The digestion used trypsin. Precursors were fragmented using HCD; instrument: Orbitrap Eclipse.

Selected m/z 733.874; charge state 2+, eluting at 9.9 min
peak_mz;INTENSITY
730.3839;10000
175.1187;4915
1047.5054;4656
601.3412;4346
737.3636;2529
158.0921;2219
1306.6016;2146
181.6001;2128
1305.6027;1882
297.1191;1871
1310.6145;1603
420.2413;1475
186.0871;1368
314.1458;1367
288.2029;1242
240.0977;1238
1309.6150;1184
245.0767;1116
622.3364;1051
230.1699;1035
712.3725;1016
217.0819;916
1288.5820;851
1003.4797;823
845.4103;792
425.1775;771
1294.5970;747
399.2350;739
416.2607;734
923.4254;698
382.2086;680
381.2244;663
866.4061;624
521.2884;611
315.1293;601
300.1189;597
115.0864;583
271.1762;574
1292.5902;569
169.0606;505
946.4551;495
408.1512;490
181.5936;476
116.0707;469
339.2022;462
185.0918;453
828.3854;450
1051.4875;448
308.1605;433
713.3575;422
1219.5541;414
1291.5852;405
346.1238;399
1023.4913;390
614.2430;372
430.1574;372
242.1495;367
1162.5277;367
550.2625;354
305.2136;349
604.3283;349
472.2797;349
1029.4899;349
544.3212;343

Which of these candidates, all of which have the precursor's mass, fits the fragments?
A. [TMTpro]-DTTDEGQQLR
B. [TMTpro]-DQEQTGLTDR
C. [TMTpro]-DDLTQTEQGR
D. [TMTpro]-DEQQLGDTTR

Option: A; peptide: [TMTpro]-DTTDEGQQLR. b and y ion matches: 16 for A, 3 for B, 3 for C and 3 for D.

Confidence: 99%
Matched peaks:
730.3839	y6
175.1187	y1
1047.5054	y9
601.3412	y5
737.3636	b4
158.0921	y1-NH3
297.1191	internal EGQ-H2O
420.2413	b1
186.0871	internal GQ
314.1458	internal GQQ
288.2029	y2
245.0767	internal DE
622.3364	b3
712.3725	y6-H2O
217.0819	internal TD
845.4103	y7
399.2350	y3-NH3
416.2607	y3
923.4254	b6
866.4061	b5
521.2884	b2
315.1293	internal EGQ
271.1762	y2-NH3
946.4551	y8
828.3854	y7-NH3
1051.4875	b7
713.3575	y6-NH3
346.1238	internal TDE
1023.4913	a7
430.1574	internal DEGQ
242.1495	internal QL
1162.5277	b8-NH3
305.2136	intact tag
604.3283	b3-H2O
1029.4899	y9-H2O
544.3212	y4